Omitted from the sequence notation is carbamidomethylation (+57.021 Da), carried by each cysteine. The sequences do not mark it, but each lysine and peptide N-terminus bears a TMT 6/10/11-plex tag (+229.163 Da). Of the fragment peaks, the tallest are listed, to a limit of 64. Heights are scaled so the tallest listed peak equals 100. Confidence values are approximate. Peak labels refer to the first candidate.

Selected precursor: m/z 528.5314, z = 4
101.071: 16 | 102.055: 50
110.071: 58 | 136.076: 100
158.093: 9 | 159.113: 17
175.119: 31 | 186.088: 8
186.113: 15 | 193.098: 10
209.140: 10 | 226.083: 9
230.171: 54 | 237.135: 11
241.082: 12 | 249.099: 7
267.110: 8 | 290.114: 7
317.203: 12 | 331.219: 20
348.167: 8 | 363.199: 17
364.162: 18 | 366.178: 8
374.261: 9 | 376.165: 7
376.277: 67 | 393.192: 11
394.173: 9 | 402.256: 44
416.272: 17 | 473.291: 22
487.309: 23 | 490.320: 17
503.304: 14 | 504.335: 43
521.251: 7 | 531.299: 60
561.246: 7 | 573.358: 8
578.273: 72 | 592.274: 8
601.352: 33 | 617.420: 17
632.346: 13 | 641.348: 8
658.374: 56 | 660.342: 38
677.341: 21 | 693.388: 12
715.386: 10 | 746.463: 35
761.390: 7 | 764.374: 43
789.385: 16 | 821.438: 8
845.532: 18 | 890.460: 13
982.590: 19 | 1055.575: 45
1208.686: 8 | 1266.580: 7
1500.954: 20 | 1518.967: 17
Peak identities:
376.28  y1+
504.34  y2+
617.42  y3+
746.46  y4+
845.53  y5+
982.59  y6+
1208.69  y8+
331.22  b1+
402.26  b2+
531.30  b3+
660.34  b4+
789.39  b5+
1266.58  b9+
487.31  y2-NH3+
374.26  a2+
503.30  a3+
632.35  a4+
761.39  a5+
348.17  EHV-H2O internal
364.16  PEH internal
366.18  EHV internal
592.27  PEHVE internal
101.07  imm Q
102.06  imm E
110.07  imm H
230.17  tag ion
Putative peptide: TAEEENPEHVEIQK
Assignment confidence: 0.99
PTMs: only the fixed ones; Elemental formula: C85[13C]8H149N21[15N]2O32; Precursor error: +0.8 ppm; Share of listed intensity explained: 48%; Precursor neutral mass: 2110.096 Da; Residues the ladder does not order: P7-E8

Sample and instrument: Taxon: Homo sapiens. Protease used: trypsin. Spectra from Q Exactive HF-X. Charge deconvolution was applied to those fragments whose charge was readable.